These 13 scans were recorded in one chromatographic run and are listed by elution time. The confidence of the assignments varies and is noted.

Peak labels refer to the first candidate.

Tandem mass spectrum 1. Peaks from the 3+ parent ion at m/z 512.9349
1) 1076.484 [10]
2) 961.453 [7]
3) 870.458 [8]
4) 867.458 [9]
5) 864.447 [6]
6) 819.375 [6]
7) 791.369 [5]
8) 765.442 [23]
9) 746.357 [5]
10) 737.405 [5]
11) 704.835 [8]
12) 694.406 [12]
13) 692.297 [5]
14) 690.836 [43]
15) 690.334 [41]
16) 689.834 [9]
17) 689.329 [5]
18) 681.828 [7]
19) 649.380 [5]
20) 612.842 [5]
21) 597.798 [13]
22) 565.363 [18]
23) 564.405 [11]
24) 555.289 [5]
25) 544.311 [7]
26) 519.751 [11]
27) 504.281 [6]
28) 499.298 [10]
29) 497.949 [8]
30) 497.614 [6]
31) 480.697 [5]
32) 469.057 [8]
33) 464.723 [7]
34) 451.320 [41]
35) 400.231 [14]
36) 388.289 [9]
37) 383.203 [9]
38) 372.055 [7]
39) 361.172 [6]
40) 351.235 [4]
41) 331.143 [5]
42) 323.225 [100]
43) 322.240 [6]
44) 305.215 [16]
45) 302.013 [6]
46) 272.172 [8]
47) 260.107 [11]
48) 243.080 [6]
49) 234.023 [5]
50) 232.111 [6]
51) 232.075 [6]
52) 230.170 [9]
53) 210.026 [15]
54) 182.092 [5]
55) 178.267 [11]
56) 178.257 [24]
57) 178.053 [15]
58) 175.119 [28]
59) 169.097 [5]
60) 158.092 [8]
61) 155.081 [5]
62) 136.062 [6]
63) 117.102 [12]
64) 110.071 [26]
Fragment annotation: 175.12: y1 +R | 400.23: y4 +GPA | 499.30: y5 +V | 746.36: y7 +SC(cam) | 961.45: y10 +GGT | 1076.48: y11 +D | 519.75: b7²⁺ | 597.80: b9²⁺ +VG | 158.09: y1-NH3 | 383.20: y4-NH3 | 305.22: intact tag
Interpretation: (tmtpro)-RDGGTSC(cam)VGPAR (confidence 0.99)
Calculated mass: 1535.7799 Da; Share of listed intensity explained: 17%; Cleavages seen: 7 of 11; Protein's organism: Mus musculus; Neutral mass: 1535.783 Da

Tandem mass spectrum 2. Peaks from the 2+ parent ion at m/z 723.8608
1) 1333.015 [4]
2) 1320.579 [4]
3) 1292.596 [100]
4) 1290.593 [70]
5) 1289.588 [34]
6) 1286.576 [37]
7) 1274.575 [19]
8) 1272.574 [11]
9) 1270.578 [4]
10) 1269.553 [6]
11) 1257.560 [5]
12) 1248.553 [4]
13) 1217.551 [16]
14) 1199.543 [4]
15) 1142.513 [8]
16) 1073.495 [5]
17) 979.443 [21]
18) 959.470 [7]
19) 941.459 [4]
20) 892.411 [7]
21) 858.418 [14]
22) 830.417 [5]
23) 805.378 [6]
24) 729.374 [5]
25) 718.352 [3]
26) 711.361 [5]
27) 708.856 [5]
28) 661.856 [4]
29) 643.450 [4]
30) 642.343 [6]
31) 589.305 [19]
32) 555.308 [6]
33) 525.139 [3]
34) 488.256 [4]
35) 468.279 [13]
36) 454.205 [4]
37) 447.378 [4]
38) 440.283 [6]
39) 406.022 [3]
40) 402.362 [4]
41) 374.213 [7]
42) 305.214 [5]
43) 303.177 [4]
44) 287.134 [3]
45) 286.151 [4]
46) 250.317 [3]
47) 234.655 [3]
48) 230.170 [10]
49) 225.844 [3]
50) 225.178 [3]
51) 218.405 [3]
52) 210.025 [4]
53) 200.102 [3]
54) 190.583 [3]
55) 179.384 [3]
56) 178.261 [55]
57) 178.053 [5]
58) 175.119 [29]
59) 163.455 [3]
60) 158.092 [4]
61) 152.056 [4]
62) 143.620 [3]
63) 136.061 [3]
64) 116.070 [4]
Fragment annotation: 175.12: y1 +R | 303.18: y2 +Q | 374.21: y3 +A | 488.26: y4 +N | 589.31: y5 +T | 718.35: y6 +E | 805.38: y7 +S | 892.41: y8 +S | 979.44: y9 +S | 468.28: b1 +(tmtpro)-Y | 555.31: b2 +S | 642.34: b3 +S | 729.37: b4 +S | 858.42: b5 +E | 959.47: b6 +T | 1073.50: b7 +N | 158.09: y1-NH3 | 286.15: y2-NH3 | 711.36: b4-H2O | 941.46: b6-H2O | 440.28: a1 | 830.42: a5 | 287.13: int(TNA) | 305.21: intact tag
Interpretation: (tmtpro)-YSSSETNAQR (confidence 0.99)
Calculated mass: 1445.7071 Da; Share of listed intensity explained: 29%; Cleavages seen: 9 of 9; Protein's organism: Mus musculus; Neutral mass: 1445.707 Da

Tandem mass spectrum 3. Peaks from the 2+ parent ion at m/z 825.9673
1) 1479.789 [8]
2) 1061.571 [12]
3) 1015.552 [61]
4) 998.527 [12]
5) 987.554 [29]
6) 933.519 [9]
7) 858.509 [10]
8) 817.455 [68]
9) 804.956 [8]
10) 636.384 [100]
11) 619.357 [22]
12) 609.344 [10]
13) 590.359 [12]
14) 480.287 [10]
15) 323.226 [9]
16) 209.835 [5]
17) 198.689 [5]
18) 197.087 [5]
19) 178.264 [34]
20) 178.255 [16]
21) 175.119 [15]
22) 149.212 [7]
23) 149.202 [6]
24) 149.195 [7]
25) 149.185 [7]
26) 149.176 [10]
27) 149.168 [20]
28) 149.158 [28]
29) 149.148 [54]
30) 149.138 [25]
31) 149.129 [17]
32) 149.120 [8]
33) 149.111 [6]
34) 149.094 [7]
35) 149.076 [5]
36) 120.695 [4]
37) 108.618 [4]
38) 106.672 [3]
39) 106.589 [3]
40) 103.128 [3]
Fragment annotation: 175.12: y1 +R | 636.38: y6 | 933.52: y9 +PAE | 1061.57: y10 +Q | 609.34: y11²⁺ +R | 590.36: b2 +(tmtpro)-ER | 1015.55: b6 | 619.36: y6-NH3 | 998.53: b6-NH3 | 987.55: a6 | 817.46: precursor-NH3²⁺
Interpretation: (tmtpro)-ERQPAEPPGPLR (confidence 0.90)
Calculated mass: 1649.9174 Da; Share of listed intensity explained: 51%; Cleavages seen: 5 of 11; Protein's organism: Mus musculus; Neutral mass: 1649.920 Da

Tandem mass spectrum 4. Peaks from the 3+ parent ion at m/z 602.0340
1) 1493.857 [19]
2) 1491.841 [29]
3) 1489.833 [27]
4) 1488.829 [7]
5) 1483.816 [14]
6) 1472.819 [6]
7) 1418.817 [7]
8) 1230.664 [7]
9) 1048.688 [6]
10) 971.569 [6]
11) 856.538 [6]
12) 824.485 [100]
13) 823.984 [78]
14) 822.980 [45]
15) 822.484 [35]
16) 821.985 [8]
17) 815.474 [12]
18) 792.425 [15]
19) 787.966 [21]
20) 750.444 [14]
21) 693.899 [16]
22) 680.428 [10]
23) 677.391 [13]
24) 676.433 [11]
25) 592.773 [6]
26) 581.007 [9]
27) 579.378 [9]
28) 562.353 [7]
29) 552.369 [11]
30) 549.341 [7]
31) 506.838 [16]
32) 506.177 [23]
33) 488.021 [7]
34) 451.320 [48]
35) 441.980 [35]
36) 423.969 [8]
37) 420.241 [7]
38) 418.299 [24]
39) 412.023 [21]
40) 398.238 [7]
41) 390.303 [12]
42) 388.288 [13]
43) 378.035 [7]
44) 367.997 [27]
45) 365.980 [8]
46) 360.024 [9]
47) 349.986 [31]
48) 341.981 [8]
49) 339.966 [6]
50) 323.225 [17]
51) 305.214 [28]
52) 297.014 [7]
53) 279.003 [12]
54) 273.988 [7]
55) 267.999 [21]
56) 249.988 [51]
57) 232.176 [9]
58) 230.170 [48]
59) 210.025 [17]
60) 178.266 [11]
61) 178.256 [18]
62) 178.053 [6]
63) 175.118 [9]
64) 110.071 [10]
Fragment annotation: 451.32: y1 +K(tmtpro) | 506.84: y3²⁺ +K(tmtpro)E | 693.90: y6²⁺ +MQD | 418.30: b1 +(tmtpro)-I | 549.34: b2 +M | 677.39: b3 +Q | 792.43: b4 +D | 562.35: y2-H2O | 390.30: a1 | 305.21: intact tag
Interpretation: (tmtpro)-IMQDK(tmtpro)EK(tmtpro) (confidence 0.90)
Calculated mass: 1803.0746 Da; Share of listed intensity explained: 16%; Cleavages seen: 5 of 6; Protein's organism: Mus musculus; Neutral mass: 1803.080 Da

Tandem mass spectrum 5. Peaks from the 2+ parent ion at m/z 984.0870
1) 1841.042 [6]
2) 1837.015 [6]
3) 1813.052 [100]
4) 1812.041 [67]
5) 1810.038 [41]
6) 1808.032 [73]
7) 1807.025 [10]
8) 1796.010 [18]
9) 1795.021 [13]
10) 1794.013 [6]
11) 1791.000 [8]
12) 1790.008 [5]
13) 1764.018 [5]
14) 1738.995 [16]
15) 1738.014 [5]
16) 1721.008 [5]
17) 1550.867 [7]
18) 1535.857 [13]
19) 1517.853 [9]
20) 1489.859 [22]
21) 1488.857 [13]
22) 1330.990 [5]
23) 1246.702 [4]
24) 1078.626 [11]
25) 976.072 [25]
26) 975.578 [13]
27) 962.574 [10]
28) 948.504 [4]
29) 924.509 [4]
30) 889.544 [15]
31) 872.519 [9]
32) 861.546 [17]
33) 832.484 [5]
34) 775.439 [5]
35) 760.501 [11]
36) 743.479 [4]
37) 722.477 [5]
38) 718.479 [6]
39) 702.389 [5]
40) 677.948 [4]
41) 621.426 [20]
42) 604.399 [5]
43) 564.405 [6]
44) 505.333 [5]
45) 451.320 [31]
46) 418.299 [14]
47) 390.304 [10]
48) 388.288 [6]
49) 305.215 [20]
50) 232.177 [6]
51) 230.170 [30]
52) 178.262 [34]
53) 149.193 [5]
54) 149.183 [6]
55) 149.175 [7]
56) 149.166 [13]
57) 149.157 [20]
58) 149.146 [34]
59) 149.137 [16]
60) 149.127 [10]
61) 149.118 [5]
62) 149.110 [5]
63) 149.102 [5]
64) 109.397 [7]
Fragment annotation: 451.32: y1 +K(tmtpro) | 564.41: y2 +I | 621.43: y3 +G | 722.48: y4 +T | 1078.63: y7 +PMQ | 775.44: y11²⁺ | 418.30: b1 +(tmtpro)-I | 505.33: b2 +S | 604.40: b3 +V | 760.50: b4 +R | 889.54: b5 +E | 702.39: b10²⁺ | 743.48: b4-NH3 | 872.52: b5-NH3 | 390.30: a1 | 861.55: a5 | 975.58: precursor-NH3²⁺ | 305.22: intact tag | 976.07: precursor-NH3²⁺ isotope
Interpretation: (tmtpro)-ISVREPMQTGIK(tmtpro) (confidence 0.99)
Calculated mass: 1966.1531 Da; Share of listed intensity explained: 25%; Cleavages seen: 9 of 11; Protein's organism: Mus musculus; Neutral mass: 1966.159 Da

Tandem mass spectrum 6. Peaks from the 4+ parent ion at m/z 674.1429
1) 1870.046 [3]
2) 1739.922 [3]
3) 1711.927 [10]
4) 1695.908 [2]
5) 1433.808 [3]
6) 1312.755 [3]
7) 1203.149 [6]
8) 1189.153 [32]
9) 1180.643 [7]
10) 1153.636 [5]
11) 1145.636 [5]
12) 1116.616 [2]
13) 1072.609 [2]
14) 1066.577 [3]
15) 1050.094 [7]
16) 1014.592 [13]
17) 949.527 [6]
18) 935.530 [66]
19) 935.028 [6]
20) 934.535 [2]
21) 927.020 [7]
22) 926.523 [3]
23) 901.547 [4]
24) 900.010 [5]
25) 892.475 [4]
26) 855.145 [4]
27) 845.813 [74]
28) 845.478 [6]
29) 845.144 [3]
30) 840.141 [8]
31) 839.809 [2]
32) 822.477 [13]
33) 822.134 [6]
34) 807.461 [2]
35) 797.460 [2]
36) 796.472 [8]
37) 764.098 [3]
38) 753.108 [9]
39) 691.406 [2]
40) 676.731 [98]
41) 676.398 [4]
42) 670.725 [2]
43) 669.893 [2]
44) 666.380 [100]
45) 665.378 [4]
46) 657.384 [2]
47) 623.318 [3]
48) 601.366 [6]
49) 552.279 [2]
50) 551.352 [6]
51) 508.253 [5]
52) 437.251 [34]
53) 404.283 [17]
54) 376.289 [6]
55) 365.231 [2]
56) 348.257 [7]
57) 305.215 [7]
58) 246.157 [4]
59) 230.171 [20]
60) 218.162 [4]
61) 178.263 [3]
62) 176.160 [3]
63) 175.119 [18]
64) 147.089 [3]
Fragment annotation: 175.12: y1 +R | 437.25: y3 +YV | 552.28: y4 +D | 623.32: y5 +A | 1312.76: y9 | 901.55: y11²⁺ +GK(tmtpro) | 601.37: y11³⁺ | 1014.59: y13²⁺ +PE | 676.73: y13³⁺ | 1145.64: y15²⁺ +FD | 764.10: y15³⁺ | 404.28: b1 +(tmtpro)-V | 551.35: b2 +F | 666.38: b3 +D | 892.48: b5 +PE | 691.41: b7²⁺ +GK(tmtpro) | 753.11: b13³⁺ | 807.46: b14³⁺ +Y | 376.29: a1 | 669.89: precursor-NH3⁴⁺ | 676.40: int(EGK(tmtpro)G) | 305.22: intact tag
Interpretation: (tmtpro)-VFDPEGK(tmtpro)GSLK(tmtpro)ADYVR (confidence 0.99)
Calculated mass: 2692.5370 Da; Share of listed intensity explained: 49%; Cleavages seen: 10 of 15; Protein's organism: Mus musculus; Neutral mass: 2692.542 Da

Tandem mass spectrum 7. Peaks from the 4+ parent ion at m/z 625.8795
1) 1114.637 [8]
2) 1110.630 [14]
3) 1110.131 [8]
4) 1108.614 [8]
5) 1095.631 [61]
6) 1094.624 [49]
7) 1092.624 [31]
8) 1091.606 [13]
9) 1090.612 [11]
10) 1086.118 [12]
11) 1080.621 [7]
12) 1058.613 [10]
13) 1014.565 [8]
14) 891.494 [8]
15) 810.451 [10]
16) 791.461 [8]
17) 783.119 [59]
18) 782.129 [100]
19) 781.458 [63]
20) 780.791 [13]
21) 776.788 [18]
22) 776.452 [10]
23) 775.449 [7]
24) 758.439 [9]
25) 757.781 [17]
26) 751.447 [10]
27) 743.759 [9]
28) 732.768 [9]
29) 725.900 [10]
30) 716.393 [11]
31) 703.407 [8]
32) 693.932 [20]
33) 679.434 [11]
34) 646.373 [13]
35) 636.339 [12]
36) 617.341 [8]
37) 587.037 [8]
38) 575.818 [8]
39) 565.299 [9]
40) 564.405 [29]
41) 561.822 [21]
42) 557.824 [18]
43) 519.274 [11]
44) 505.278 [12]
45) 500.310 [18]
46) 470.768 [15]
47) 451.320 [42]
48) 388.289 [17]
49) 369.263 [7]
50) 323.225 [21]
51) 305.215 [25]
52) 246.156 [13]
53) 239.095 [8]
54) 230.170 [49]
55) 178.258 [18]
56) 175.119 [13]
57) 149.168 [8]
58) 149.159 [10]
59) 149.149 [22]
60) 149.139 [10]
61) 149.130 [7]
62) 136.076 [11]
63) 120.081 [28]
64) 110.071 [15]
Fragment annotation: 451.32: y1 +K(tmtpro) | 564.41: y2 +L | 679.43: y3 +D | 693.93: y6²⁺ +FQK(tmtpro) | 751.45: y7²⁺ +D | 369.26: b1²⁺ +(tmtpro)-K(tmtpro) | 500.31: b3²⁺ +FD | 1114.64: b4 +D | 557.82: b4²⁺ | 646.37: b8³⁺ | 120.08: immonium F | 305.22: intact tag
Interpretation: (tmtpro)-K(tmtpro)FDDFQK(tmtpro)DLK(tmtpro) (confidence 0.99)
Calculated mass: 2499.4843 Da; Share of listed intensity explained: 20%; Cleavages seen: 6 of 9; Protein's organism: Mus musculus; Neutral mass: 2499.489 Da

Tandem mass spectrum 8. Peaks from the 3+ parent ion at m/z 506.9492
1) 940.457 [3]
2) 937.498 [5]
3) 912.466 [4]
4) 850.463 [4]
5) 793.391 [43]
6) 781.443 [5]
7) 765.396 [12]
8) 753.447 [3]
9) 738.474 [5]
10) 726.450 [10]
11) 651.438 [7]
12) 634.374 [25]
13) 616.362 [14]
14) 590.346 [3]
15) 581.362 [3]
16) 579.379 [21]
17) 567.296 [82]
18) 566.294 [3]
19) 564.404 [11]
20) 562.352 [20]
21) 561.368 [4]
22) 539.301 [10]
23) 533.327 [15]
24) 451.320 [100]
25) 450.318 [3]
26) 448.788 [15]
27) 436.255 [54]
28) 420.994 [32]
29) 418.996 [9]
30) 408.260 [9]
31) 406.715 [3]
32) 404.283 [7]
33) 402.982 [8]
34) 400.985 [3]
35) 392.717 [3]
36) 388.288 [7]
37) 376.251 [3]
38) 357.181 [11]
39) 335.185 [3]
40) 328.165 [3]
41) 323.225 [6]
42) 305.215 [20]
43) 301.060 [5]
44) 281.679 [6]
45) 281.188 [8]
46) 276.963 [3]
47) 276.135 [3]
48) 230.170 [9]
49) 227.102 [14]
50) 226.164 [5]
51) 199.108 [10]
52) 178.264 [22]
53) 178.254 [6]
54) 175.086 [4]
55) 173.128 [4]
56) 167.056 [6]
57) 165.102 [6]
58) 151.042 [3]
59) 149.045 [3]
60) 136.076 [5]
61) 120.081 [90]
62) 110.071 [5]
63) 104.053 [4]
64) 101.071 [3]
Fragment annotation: 451.32: y1 +K(tmtpro) | 226.16: y1²⁺ | 579.38: y2 +Q | 726.45: y3 +F | 436.26: b1 +(tmtpro)-M | 567.30: b2 +M | 793.39: b4 +PE | 940.46: b5 +F | 561.37: y2-H2O | 562.35: y2-NH3 | 281.68: y2-NH3²⁺ | 408.26: a1 | 539.30: a2 | 765.40: a4 | 912.47: a5 | 199.11: int(PE-CO) | 227.10: int(PE) | 276.14: int(FQ) | 101.07: immonium Q | 104.05: immonium M | 120.08: immonium F | 305.22: intact tag
Interpretation: (tmtpro)-MMPEFQK(tmtpro) (confidence 0.95)
Calculated mass: 1517.8231 Da; Share of listed intensity explained: 63%; Cleavages seen: 5 of 6; Protein's organism: Mus musculus; Neutral mass: 1517.826 Da

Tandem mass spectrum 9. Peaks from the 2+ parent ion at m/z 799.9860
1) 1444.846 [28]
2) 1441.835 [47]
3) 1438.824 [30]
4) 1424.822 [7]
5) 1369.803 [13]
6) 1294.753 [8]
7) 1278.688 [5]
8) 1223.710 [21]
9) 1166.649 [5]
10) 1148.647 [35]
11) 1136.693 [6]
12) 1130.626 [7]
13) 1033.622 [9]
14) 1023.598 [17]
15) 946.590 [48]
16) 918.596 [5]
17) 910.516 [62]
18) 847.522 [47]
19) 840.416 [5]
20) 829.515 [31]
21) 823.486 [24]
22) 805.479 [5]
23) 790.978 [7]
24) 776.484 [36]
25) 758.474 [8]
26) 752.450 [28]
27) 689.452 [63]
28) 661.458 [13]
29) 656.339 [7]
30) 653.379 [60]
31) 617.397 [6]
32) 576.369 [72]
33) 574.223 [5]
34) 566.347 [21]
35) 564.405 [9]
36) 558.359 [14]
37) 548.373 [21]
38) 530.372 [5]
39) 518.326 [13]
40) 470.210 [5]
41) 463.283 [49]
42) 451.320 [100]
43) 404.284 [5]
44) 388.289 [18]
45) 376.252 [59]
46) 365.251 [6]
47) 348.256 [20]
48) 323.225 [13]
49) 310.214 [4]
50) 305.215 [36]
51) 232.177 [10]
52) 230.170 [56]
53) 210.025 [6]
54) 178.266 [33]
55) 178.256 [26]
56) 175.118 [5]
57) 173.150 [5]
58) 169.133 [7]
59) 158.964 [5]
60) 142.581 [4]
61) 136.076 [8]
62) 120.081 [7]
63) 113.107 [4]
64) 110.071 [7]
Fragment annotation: 451.32: y1 +K(tmtpro) | 566.35: y2 +D | 653.38: y3 +S | 752.45: y4 +V | 823.49: y5 +A | 910.52: y6 +S | 1023.60: y7 +I | 1136.69: y8 +L | 1223.71: y9 +S | 376.25: b1 +(tmtpro)-A | 463.28: b2 +S | 576.37: b3 +L | 689.45: b4 +I | 776.48: b5 +S | 847.52: b6 +A | 946.59: b7 +V | 1033.62: b8 +S | 1148.65: b9 +D | 805.48: y5-H2O | 558.36: b3-H2O | 758.47: b5-H2O | 829.52: b6-H2O | 348.26: a1 | 548.37: a3 | 661.46: a4 | 918.60: a7 | 790.98: precursor-H2O²⁺ | 305.22: intact tag
Interpretation: (tmtpro)-ASLISAVSDK(tmtpro) (confidence 0.99)
Calculated mass: 1597.9536 Da; Share of listed intensity explained: 68%; Cleavages seen: 9 of 9; Protein's organism: Mus musculus; Neutral mass: 1597.957 Da

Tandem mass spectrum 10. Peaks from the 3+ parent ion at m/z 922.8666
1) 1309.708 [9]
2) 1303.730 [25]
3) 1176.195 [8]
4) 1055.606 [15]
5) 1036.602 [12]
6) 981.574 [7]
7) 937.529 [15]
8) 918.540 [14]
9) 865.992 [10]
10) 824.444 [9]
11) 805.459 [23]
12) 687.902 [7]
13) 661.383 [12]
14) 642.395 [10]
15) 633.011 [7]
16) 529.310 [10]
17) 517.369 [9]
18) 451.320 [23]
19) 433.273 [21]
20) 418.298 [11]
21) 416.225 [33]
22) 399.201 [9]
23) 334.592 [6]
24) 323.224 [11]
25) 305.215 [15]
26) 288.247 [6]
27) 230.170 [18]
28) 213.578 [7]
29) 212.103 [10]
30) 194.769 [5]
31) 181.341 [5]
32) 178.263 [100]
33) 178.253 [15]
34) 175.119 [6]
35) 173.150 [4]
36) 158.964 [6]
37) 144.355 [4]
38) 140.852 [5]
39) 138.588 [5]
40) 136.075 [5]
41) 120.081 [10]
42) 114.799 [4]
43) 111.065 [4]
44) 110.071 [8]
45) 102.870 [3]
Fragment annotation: 175.12: y1 +R | 416.23: y4 +PSG | 529.31: y5 +L | 642.40: y6 +L | 805.46: y7 +Y | 918.54: y8 +I | 1055.61: y9 +H | 865.99: y12²⁺ +NEK(tmtpro) | 433.27: b1 +(tmtpro)-Q | 661.38: b3 +VE | 824.44: b4 +Y | 937.53: b5 +L | 1036.60: b6 +V | 981.57: b11²⁺ | 1176.20: b14²⁺ +YLL | 399.20: y4-NH3 | 110.07: immonium H | 136.08: immonium Y | 305.22: intact tag
Interpretation: (tmtpro)-QVEYLVNEK(tmtpro)HIYLLPSGR (confidence 0.99)
Calculated mass: 2765.5725 Da; Share of listed intensity explained: 43%; Cleavages seen: 12 of 17; Protein's organism: Mus musculus; Neutral mass: 2765.578 Da

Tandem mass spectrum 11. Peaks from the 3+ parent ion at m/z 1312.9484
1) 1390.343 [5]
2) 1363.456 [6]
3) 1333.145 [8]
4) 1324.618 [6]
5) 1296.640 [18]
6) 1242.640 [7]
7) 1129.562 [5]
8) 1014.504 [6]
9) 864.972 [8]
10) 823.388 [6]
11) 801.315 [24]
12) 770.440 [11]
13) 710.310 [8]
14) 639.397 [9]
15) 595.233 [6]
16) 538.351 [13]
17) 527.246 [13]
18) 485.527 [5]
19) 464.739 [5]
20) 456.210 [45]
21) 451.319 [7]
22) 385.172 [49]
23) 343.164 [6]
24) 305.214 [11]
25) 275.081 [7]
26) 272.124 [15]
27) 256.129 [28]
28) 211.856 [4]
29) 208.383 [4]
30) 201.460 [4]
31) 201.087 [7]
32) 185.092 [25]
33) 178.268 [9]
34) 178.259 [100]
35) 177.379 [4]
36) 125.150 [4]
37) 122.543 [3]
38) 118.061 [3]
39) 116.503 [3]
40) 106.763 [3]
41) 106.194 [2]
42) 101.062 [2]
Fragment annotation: 451.32: y1 +K(tmtpro) | 538.35: y2 +S | 639.40: y3 +T | 770.44: y4 +M | 1014.50: y6 +ED | 1296.64: y9 +PNA | 864.97: y10²⁺ +K(tmtpro) | 185.09: b2 +(ac)-AA | 256.13: b3 +A | 385.17: b4 +E | 456.21: b5 +A | 527.25: b6 +A | 801.32: b8 +NC(cam) | 201.09: int(AE) | 272.12: int(AAE) | 275.08: int(NC(cam)) | 343.16: int(AAEA) | 305.21: intact tag
Interpretation: (ac)-AAAEAANC(cam)IMEVSC(cam)GQAESSEK(tmtpro)PNAEDMTSK(tmtpro) (confidence 0.90)
Calculated mass: 3935.8143 Da; Share of listed intensity explained: 59%; Cleavages seen: 13 of 30; Neutral mass: 3935.823 Da

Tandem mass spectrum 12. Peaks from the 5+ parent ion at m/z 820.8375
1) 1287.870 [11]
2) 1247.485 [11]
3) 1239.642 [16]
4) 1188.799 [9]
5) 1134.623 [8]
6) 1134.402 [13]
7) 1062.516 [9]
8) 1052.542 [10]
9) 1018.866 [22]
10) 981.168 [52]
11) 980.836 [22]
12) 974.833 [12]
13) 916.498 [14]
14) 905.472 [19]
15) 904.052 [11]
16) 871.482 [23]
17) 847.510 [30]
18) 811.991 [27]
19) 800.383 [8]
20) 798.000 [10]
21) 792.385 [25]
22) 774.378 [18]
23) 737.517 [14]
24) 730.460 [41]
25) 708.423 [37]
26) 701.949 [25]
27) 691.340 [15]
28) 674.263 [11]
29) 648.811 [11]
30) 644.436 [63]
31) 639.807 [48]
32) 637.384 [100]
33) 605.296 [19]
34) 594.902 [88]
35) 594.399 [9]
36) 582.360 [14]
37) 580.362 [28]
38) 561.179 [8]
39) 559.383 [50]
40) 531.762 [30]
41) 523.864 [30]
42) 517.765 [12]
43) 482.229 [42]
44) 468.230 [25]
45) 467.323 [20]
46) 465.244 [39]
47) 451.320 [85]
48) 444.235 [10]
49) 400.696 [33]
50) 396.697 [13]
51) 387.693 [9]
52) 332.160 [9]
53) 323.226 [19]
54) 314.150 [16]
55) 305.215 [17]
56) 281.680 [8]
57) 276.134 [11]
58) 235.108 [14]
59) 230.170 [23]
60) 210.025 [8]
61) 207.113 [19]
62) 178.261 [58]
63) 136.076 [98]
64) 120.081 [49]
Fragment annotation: 451.32: y1 +K(tmtpro) | 580.36: y2 +E | 637.38: y3 +G | 708.42: y4 +A | 871.48: y5 +Y | 737.52: b1 +(tmtpro)-K(tmtpro) | 467.32: b3²⁺ +PV | 523.86: b4²⁺ +I | 559.38: b5²⁺ +A | 1188.80: b6 +A | 594.90: b6²⁺ | 1287.87: b7 +V | 644.44: b7²⁺ | 281.68: y2-H2O²⁺ | 207.11: int(YA-CO) | 235.11: int(YA) | 136.08: immonium Y | 305.22: intact tag
Interpretation: (tmtpro)-K(tmtpro)PVIAAVNGYALGGGC(cam)ELAMM(ox)C(cam)DIIYAGEK(tmtpro) (confidence 0.50); alternatively (tmtpro)-K(tmtpro)PVIAAVNGYALGGGC(cam)ELAM(ox)MC(cam)DIIYAGEK(tmtpro) (confidence 0.40)
The fragments leave the site open.
Protein's organism: Mus musculus; Neutral mass: 4099.151 Da

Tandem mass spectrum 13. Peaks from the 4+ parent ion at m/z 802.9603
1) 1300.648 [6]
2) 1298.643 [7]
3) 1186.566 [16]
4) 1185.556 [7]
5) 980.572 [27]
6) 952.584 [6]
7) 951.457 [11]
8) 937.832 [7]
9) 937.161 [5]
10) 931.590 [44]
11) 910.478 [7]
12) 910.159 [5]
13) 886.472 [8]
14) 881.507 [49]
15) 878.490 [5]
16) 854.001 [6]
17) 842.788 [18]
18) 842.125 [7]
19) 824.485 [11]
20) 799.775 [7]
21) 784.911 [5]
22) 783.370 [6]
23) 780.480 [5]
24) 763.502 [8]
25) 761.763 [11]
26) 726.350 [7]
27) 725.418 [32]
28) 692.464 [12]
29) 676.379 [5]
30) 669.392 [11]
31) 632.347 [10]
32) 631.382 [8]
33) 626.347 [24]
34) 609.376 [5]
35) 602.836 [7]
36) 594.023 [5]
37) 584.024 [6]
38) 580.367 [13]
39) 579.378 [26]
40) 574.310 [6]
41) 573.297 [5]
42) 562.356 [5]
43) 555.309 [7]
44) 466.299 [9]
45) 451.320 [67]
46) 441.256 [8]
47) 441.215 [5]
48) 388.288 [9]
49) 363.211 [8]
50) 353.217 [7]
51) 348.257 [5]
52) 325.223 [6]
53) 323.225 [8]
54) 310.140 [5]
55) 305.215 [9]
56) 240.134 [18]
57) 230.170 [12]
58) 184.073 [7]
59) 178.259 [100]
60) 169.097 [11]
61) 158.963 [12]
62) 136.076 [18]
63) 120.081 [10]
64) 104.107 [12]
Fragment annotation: 451.32: y1 +K(tmtpro) | 579.38: y2 +Q | 692.46: y3 +L | 763.50: y4 +A | 931.59: y6 +PA | 466.30: y6²⁺ | 555.31: b2 +(tmtpro)-SY | 626.35: b3 +A | 725.42: b4 +V | 824.49: b5 +V | 881.51: b6 +G | 980.57: b7 +V | 562.36: y2-NH3 | 631.38: y9-NH3²⁺ | 952.58: a7 | 169.10: int(PA) | 240.13: int(PAA) | 310.14: int(PPD) | 353.22: int(VGVP) | 136.08: immonium Y | 305.22: intact tag
Interpretation: (tmtpro)-SYAVVGVPPDVM(ox)GIGPAYAIPAALQK(tmtpro) (confidence 0.90)
Calculated mass: 3207.7863 Da; Share of listed intensity explained: 48%; Cleavages seen: 11 of 25; Neutral mass: 3207.812 Da

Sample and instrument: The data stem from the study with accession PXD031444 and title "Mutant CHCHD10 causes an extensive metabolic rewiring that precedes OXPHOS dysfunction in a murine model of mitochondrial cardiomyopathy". Organism of origin: Mus musculus. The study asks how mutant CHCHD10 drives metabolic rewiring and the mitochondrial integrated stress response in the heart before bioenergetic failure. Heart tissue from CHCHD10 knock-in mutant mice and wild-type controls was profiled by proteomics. Recorded for this sample: material: heart. Peptides were generated by digestion with trypsin. Fragmentation was carried out by HCD, with Orbitrap Fusion Lumos as the instrument.